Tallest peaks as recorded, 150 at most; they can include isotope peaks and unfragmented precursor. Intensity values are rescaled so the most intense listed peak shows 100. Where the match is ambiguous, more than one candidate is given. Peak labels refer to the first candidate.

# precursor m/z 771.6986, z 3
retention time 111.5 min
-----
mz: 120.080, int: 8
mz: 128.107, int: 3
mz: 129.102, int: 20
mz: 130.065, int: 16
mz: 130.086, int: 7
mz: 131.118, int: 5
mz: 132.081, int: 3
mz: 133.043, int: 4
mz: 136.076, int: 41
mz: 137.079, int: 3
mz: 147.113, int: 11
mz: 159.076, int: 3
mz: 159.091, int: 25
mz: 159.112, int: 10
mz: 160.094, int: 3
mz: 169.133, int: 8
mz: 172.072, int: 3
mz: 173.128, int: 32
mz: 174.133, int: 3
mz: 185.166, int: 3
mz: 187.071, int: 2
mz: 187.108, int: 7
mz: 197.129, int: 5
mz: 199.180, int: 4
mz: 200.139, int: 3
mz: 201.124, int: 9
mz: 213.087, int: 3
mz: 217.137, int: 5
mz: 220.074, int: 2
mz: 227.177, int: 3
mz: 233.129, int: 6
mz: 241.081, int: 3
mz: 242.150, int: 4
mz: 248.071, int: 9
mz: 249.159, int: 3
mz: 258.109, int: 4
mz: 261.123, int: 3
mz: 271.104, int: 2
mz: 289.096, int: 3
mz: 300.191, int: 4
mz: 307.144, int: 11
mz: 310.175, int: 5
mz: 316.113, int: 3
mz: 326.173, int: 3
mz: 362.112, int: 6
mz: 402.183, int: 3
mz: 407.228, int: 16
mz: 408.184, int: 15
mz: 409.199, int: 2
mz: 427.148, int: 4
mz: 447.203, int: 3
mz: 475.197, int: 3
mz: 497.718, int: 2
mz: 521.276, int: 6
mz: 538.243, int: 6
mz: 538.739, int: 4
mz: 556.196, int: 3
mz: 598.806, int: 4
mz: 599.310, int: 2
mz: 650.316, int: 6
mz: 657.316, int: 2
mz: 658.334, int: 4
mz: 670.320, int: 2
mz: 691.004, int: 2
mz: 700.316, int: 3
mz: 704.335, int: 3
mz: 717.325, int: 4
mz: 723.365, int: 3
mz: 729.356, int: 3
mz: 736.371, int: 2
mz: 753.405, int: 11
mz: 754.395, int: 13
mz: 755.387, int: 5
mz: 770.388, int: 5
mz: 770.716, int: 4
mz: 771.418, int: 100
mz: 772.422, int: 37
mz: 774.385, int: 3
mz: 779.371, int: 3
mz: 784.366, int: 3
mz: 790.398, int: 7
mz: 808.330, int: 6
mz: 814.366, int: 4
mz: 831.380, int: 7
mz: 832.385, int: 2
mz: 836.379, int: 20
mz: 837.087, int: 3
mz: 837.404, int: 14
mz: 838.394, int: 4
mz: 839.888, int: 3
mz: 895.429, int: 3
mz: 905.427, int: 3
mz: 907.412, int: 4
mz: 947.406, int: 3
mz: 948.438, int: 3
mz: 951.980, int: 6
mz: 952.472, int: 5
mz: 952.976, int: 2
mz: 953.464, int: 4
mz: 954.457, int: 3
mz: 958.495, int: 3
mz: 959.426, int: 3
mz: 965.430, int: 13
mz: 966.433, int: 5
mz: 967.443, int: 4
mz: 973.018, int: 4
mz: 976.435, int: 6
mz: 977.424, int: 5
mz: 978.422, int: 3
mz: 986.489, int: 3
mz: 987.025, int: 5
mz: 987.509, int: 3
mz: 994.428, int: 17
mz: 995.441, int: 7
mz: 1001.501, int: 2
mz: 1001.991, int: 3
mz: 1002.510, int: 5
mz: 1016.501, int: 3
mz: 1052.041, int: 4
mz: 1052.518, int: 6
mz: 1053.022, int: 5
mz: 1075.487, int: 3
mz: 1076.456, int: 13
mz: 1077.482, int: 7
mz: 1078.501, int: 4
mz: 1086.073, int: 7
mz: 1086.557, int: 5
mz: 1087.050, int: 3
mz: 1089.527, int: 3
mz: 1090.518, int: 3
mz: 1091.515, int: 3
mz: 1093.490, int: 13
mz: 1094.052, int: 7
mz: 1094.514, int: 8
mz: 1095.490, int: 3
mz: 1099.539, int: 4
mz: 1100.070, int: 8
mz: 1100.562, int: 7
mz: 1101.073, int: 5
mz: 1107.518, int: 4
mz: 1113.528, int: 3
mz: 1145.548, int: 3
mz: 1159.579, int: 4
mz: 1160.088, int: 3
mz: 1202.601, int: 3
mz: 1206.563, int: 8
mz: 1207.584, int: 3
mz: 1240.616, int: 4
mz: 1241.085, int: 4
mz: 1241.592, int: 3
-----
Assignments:
ion	m/z
y1-H2O	129.10
y1-NH3	130.09
immonium C(cam)	133.04
immonium Y	136.08
immonium Y iso1	137.08
y1	147.11
a2	159.11
b2	187.11
b3	300.19
y2	307.14
int. EGE	316.11
int. LC[+57.0215]Q	402.18
y3	408.18
y4	521.28
y9-H2O 2+	538.24
y5	650.32
b6	717.33
y6	779.37
b7	831.38
b7 iso1	832.39
y7	836.38
y8-H2O	947.41
y8	965.43
a8	966.43
a8 iso1	967.44
b8-H2O	976.44
b8	994.43
y9-H2O	1075.49
y9-NH3	1076.46
y9	1093.49
b9	1107.52
y18 2+	1113.53
b10-H2O	1202.60
y10	1206.56
Suggested sequence: SVLC[+57.0215]QENYLIQEGEEITC[+57.0215]K
Match probability: 0.99
Mass error: +3.2 ppm; Intensity explained: 29%; Cleavages seen: 16 of 18; Termini: one end was not made by the enzyme; Stretches of unproven order: C4-E6

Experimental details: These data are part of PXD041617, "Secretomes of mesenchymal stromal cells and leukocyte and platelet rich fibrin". Organism: Homo sapiens. The sample: material: L-PRF conditioned medium; extract: conditioned medium, 3 kDa ultrafiltration. For digestion, trypsin was used. The mass spectrometer used was LTQ Orbitrap Elite, with HCD as the fragmentation method.